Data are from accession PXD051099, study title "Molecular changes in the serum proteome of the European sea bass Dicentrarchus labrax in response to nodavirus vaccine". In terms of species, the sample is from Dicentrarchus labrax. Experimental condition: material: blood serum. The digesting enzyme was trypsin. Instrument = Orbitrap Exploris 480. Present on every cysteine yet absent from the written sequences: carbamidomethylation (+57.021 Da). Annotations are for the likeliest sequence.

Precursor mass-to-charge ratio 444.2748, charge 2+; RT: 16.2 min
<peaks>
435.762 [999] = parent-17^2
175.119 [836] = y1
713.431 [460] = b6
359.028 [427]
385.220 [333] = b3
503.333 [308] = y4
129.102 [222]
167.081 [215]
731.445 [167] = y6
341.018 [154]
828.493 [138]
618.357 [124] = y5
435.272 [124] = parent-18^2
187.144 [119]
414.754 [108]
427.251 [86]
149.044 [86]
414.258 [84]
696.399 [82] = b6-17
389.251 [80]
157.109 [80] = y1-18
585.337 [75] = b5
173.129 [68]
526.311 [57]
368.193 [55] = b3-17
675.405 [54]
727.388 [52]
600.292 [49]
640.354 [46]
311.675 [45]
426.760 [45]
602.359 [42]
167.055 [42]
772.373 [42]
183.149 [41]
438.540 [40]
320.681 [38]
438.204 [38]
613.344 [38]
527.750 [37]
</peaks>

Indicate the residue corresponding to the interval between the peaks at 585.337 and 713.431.
It works out to 128.094, which fits lysine (K) (residue mass 128.095).

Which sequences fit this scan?
1. RLDLSKR - firm, 99%

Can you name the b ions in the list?
b3, b5 and b6.

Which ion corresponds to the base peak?
For m/z 435.762, the assignment is parent-17^2: the whole peptide after loss of ammonia.

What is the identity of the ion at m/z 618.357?
The signal at m/z 618.357 is annotated y5: the last 5 residues (DLSKR), charge 1+.